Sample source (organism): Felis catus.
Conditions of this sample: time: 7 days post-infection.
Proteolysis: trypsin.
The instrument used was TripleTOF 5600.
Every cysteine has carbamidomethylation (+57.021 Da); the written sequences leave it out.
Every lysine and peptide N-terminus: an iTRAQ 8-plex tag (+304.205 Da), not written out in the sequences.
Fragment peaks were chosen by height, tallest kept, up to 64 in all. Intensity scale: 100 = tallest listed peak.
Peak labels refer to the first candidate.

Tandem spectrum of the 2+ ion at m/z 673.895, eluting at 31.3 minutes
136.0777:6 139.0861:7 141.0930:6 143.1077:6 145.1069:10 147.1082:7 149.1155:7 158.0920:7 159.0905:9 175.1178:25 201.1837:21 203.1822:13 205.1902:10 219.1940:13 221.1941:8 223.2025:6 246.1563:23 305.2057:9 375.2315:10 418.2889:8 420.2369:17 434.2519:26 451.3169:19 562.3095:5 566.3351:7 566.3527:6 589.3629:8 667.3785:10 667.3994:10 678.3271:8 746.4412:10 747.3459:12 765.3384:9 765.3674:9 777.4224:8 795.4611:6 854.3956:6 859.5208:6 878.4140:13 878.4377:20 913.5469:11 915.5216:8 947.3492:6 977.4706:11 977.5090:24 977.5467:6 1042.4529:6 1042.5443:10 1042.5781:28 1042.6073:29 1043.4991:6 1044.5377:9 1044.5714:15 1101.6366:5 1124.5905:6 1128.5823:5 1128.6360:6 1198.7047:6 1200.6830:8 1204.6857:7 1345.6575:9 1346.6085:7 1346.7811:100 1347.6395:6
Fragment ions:
y1 175.12
y2 246.16
y8 913.55
b1 434.25
b2 562.31
b4 746.44
b5 859.52
b7 1101.64
y1-NH3 158.09
Top hit: EQLALLEAR
Match confidence: 0.99
Mods: only the fixed ones
Chemical formula: C52[13C]7H103N16[15N]O18
Intensity explained: 15%
Bond coverage: 6 of 8
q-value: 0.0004
Protein: C2 domain-containing protein (CC2D1B, A0ABI7YW08)
Location: 535-543